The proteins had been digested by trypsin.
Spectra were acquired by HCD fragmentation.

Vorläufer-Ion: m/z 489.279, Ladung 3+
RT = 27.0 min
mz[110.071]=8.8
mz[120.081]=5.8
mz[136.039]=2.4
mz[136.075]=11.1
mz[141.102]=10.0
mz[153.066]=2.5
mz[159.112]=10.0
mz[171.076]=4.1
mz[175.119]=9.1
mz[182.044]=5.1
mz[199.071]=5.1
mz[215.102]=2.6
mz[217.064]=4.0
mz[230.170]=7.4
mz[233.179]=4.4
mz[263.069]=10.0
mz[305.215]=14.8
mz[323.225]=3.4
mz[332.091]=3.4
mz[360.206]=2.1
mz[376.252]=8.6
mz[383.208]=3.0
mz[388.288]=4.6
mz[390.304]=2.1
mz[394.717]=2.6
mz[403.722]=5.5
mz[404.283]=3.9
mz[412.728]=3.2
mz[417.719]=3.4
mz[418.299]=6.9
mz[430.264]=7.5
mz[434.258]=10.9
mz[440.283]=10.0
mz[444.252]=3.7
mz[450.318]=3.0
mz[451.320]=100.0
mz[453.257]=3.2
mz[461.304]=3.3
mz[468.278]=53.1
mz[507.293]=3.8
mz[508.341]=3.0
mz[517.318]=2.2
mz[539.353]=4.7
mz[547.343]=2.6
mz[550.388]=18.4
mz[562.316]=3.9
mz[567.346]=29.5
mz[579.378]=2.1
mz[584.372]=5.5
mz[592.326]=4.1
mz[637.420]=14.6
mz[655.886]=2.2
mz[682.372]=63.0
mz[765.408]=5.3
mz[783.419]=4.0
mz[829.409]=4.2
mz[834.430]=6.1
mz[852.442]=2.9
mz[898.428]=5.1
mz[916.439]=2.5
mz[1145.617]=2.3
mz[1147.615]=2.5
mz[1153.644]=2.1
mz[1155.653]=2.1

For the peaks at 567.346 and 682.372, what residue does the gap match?
Gap: 115.026 | Match: aspartate (D) | Residue mass: 115.027

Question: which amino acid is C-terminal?
Lysine [K].

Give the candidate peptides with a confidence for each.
{"[TMTpro]-YVDM[Oxidation]SVK[TMTpro]": 0.99}

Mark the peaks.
[(451.320, "y1"), (550.388, "y2"), (637.420, "y3"), (468.278, "b1"), (567.346, "b2"), (682.372, "b3"), (829.409, "b4"), (916.439, "b5"), (765.408, "b4-CH4SO"), (852.442, "b5-CH4SO"), (898.428, "b5-H2O"), (440.283, "a1"), (539.353, "a2"), (215.102, "internal VD"), (263.069, "internal DM[Oxidation]"), (136.075, "Imm-Y"), (305.215, "whole tag")]

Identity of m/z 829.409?
The ion b4 accounts for m/z 829.409: the first 4 residues (YVDM), charge 1+.

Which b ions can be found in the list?
b1, b2, b3, b4 and b5.